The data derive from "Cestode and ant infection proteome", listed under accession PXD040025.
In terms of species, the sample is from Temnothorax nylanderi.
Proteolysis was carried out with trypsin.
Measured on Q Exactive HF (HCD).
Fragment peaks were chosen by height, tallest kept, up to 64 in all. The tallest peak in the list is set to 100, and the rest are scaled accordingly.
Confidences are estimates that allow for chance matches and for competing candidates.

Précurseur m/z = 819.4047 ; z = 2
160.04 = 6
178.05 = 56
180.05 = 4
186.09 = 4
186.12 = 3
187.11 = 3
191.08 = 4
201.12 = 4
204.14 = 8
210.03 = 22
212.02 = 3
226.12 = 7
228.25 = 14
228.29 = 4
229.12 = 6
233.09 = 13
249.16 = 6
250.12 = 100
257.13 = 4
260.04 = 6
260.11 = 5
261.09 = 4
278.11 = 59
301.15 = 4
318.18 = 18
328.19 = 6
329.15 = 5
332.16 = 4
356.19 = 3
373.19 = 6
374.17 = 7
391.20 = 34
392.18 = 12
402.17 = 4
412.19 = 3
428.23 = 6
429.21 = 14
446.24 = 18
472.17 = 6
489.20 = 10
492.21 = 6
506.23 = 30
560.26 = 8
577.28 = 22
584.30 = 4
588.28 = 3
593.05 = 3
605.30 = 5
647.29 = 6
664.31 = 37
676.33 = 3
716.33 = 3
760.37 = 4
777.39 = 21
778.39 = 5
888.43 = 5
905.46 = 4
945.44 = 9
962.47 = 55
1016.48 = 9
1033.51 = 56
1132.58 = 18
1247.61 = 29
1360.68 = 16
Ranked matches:
1. NYLDVAGQLSMQNGK (99%)
Mods: none; Elemental formula: C69H112N20O24S; Theoretical neutral mass: 1636.7879 Da; Precursor mass error: +4.2 ppm; Backbone bonds with an ion: 12 of 14; Precursor neutral mass: 1636.795 Da
Peaks accounted for: {"internal-GQ": 186.09, "y2-H2O": 186.12, "y2-NH3": 187.11, "internal-LS": 201.12, "y2": 204.14, "internal-LD": 229.12, "a2": 250.12, "internal-AGQ": 257.13, "b2-H2O": 260.11, "b2-NH3": 261.09, "b2": 278.11, "y3-NH3": 301.15, "y3": 318.18, "internal-LDV": 328.19, "internal-LSM": 332.16, "internal-VAGQ": 356.19, "b3-H2O": 373.19, "b3-NH3": 374.17, "b3": 391.20, "internal-YLD": 392.18, "y4-H2O": 428.23, "y4-NH3": 429.21, "y4": 446.24, "b4-NH3": 489.20, "b4": 506.23, "y5": 577.28, "b5": 605.30, "y6-NH3": 647.29, "y6": 664.31, "b6": 676.33, "b7-NH3": 716.33, "y7-NH3": 760.37, "y7": 777.39, "y8-NH3": 888.43, "y8": 905.46, "y9-NH3": 945.44, "y9": 962.47, "y10-NH3": 1016.48, "y10": 1033.51, "y11": 1132.58, "y12": 1247.61, "y13": 1360.68}